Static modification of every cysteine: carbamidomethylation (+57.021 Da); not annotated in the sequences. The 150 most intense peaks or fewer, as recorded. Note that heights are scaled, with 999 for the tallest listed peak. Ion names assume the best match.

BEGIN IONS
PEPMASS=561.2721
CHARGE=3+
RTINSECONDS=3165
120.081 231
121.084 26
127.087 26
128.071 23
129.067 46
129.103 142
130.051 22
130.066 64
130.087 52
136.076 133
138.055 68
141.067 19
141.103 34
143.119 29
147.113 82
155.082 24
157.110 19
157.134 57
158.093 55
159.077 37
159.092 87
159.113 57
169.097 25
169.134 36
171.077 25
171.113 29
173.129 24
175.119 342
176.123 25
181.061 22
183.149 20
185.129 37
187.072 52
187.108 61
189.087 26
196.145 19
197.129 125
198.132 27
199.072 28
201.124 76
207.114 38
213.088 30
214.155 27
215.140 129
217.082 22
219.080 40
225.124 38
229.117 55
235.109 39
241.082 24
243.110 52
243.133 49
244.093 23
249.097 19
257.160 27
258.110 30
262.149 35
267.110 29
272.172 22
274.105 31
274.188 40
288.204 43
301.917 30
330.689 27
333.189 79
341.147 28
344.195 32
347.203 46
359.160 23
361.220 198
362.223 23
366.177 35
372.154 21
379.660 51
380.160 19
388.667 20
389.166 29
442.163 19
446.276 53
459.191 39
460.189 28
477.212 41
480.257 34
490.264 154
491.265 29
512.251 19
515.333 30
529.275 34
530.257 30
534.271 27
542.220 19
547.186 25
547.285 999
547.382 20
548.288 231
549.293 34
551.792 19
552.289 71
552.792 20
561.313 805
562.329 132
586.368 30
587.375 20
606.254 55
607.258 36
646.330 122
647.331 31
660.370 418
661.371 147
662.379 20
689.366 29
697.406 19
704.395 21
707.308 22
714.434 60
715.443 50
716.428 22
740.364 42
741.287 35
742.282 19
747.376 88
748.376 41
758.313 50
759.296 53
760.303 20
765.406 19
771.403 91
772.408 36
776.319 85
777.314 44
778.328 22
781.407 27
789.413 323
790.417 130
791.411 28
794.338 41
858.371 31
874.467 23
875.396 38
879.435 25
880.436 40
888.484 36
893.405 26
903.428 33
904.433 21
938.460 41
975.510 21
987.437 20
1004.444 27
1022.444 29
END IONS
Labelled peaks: F immonium 120.081; F immonium isotope 121.084; internal-IG-CO 143.119; y1-H2O 157.110; y1-NH3 158.093; internal-GE-CO 159.077; internal-SV-CO 159.113; internal-SV-H2O 169.097; internal-TS-H2O 171.077; internal-IG 171.113; y1 175.119; y1 isotope 176.123; internal-GE 187.072; internal-SV 187.108; internal-TS 189.087; internal-ES-H2O 199.072; a2 207.114; internal-EI-CO 215.140; internal-ES 217.082; internal-EI-H2O 225.124; b2 235.109; internal-NQ 243.110; internal-EI 243.133; y2-NH3 257.160; internal-QE 258.110; internal-GES 274.105; y2 274.188; y6(2+) 330.689; internal-QET-H2O 341.147; y3-NH3 344.195; internal-QET 359.160; y3 361.220; y3 isotope 362.223; internal-NQE 372.154; b4 477.212; y4 490.264; y4 isotope 491.265; y14(3+) 512.251; y5-H2O 529.275; y5-NH3 530.257; y5 547.285; y5 isotope 548.288; y5 2nd isotope 549.293; b5 606.254; b5 isotope 607.258; y6 660.370; y6 isotope 661.371; y6 2nd isotope 662.379; b6 707.308; y7-H2O 771.403; y7-H2O isotope 772.408; b7-H2O 776.319; y7 789.413; y7 isotope 790.417; b7 794.338; b8-H2O 875.396; y8 888.484; b8 893.405; y9 975.510; b9-H2O 1004.444; b9 1022.444
Best hit: FSNQETSVEIGESVR (0.99)
Mods: none
Elemental formula: C70H112N20O28
Calculated monoisotopic mass: 1680.7955 Da
Matched intensity: 54%
Organism: Homo sapiens
Precursor neutral mass: 1680.794 Da
Residues whose order the peaks leave open: N3-Q4

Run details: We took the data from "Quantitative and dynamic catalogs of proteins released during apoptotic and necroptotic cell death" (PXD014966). The sample analysed here came from Homo sapiens. Experimental condition: time: 7 h; method: label-free. The protease used was trypsin. How were the ions fragmented? By HCD.